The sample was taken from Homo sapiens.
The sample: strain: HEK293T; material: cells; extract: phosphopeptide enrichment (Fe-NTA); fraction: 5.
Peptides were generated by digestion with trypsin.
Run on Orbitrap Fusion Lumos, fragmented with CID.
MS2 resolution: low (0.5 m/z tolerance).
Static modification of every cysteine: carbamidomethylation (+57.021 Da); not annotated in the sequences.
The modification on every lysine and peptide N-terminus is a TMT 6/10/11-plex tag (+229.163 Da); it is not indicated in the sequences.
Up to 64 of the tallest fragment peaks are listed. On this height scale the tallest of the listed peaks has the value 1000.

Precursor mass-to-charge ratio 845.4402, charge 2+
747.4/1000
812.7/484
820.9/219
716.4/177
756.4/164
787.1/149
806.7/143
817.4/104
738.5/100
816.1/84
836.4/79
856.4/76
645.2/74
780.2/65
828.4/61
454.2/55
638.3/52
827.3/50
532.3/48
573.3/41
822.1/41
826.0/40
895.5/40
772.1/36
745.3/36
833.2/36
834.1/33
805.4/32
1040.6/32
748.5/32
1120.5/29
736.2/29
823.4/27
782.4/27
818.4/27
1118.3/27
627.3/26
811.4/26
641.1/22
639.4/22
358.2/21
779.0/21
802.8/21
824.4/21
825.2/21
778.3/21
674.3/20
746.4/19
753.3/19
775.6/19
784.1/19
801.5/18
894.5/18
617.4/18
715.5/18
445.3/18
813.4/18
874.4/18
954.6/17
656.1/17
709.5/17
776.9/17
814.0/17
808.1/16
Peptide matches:
  SKLS[+79.9663]PSPS[+79.9663]LR (tentative, 50%)
  SKLS[+79.9663]PS[+79.9663]PSLR (tentative, 40%)
  something else (speculative, 10%)
Same sequence; the site is what is uncertain.
Protein: Zinc finger CCCH domain-containing protein 13 (ZC3H13, Q5T200)
Position in protein: 204-213
Neutral mass: 1688.866 Da
Fragment matches for the first candidate: [(454.2, "y4-H3PO4"), (638.3, "y6-H3PO4"), (805.4, "y7-H3PO4"), (856.4, "b4-H3PO4"), (1040.6, "b6-H3PO4"), (1120.5, "b6-H2O")]